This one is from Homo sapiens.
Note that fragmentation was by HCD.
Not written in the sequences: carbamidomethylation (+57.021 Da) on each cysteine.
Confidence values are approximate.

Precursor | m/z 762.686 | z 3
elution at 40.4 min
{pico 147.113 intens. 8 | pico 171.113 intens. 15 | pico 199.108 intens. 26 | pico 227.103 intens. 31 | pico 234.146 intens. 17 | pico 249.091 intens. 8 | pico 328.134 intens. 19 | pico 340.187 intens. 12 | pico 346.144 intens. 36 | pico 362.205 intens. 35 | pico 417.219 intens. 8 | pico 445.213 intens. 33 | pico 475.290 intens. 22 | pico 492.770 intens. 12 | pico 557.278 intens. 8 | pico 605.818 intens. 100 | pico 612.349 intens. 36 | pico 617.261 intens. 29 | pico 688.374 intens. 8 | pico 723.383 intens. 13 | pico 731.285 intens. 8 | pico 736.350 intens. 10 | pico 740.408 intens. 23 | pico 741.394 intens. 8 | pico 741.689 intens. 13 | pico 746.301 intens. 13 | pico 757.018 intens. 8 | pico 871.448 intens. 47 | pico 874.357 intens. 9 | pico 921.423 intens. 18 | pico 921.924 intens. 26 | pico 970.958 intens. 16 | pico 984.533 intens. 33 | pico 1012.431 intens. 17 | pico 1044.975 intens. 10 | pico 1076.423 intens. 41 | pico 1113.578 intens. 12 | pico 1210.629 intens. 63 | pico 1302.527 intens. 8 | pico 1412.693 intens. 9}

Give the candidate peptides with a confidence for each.
PTM[+15.9949]VGDEQSDPELMQHLGASK
Confidence: almost certain, 99%

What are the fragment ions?
y1 = 147.11 | a2 = 171.11 | b2 = 199.11 | int. PE = 227.10 | y2 = 234.15 | int. TM[+15.9949] = 249.09 | b3-H2O = 328.13 | int. PEL = 340.19 | b3 = 346.14 | y4 = 362.21 | a4 = 417.22 | b4 = 445.21 | y5 = 475.29 | y9 2+ = 492.77 | y11 2+ = 605.82 | y6 = 612.35 | b6 = 617.26 | y7-NH3 = 723.38 | int. PELMQH = 736.35 | y7 = 740.41 | b7 = 746.30 | p-NH3 3+ = 757.02 | y8 = 871.45 | b8 = 874.36 | y17 2+ = 921.42 | y17 2+ isotope = 921.92 | y18 2+ = 970.96 | y9 = 984.53 | b10-CH4SO = 1012.43 | b10 = 1076.42 | y10 = 1113.58 | y11 = 1210.63 | b12 = 1302.53 | y13 = 1412.69

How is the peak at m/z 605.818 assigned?
The ion observed at m/z 605.818 is y11 2+. It represents the last 11 residues (PELMQHLGASK), charge 2+.

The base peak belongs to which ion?
Ion y11 2+ is the peak at m/z 605.818: the last 11 residues (PELMQHLGASK), charge 2+.

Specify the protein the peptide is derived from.
GTP cyclohydrolase 1 feedback regulatory protein (GCHFR, P30047), residues 16 to 36.

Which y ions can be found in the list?
y1, y2, y4, y5, y6, y7, y8, y9, y10, y11, y13, y17 and y18.